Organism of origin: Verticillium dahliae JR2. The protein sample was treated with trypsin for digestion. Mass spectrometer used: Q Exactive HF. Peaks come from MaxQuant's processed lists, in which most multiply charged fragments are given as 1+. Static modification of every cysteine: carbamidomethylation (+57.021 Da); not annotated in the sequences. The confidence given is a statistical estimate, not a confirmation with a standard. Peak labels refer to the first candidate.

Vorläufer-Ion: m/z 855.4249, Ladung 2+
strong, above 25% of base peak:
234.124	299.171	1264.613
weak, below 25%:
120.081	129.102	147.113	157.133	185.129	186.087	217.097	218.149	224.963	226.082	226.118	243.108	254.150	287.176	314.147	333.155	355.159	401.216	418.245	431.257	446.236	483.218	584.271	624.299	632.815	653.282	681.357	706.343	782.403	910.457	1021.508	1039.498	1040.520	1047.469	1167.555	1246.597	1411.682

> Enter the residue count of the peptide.
15 residues in total.

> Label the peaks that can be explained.
| m/z | ion |
|---|---|
| 120.081 | Imm-F |
| 129.102 | y1-18 |
| 147.113 | y1 |
| 157.133 | a2 |
| 185.129 | b2 |
| 186.087 | AN internal |
| 218.149 | y2 |
| 226.118 | PQ internal |
| 299.171 | b3 |
| 333.155 | ANF internal |
| 355.159 | PQE internal |
| 418.245 | a4 |
| 431.257 | y4 |
| 446.236 | b4 |
| 483.218 | PQEQ internal |
| 624.299 | y11-17^2 |
| 632.815 | y11^2 |
| 681.357 | y6 |
| 706.343 | y12^2 |
| 782.403 | y7 |
| 910.457 | y8 |
| 1021.508 | y9-18 |
| 1039.498 | y9 |
| 1167.555 | y10 |
| 1246.597 | y11-18 |
| 1264.613 | y11 |
| 1411.682 | y12 |

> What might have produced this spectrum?
IANFPQEQTSYNVAK
Conf.: confident